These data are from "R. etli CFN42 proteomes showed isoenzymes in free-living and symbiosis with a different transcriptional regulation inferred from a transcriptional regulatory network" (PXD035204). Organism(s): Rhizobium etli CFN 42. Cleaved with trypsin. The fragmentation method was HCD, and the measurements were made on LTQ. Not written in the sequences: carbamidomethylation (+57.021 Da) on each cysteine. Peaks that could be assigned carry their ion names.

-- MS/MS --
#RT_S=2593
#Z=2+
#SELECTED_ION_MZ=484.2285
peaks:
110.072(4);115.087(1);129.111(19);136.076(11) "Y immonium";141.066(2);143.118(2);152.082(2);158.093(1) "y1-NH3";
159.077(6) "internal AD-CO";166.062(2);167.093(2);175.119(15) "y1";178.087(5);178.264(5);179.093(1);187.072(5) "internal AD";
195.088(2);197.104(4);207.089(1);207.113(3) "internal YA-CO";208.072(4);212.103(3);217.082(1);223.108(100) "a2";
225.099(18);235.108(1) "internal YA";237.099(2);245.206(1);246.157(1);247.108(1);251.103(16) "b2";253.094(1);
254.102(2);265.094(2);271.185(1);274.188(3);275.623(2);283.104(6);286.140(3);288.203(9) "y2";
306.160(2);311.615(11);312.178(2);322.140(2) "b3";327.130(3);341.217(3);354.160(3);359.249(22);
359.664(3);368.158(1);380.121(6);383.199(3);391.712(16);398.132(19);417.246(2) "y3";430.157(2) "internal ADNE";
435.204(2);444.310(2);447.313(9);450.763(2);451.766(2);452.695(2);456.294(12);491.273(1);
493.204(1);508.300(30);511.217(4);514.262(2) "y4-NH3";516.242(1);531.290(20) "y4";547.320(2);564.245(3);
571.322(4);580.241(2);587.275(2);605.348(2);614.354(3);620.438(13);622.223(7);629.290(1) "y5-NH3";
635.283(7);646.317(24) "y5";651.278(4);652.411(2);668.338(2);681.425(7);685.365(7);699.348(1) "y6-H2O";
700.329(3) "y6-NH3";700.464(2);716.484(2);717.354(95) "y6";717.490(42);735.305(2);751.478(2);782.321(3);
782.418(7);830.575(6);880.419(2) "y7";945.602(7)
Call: SYADNELR (high, 99%)
Mods: none
Calculated mass: 966.4407 Da
Precursor error: +1.8 ppm
Cleavages seen: 7 of 7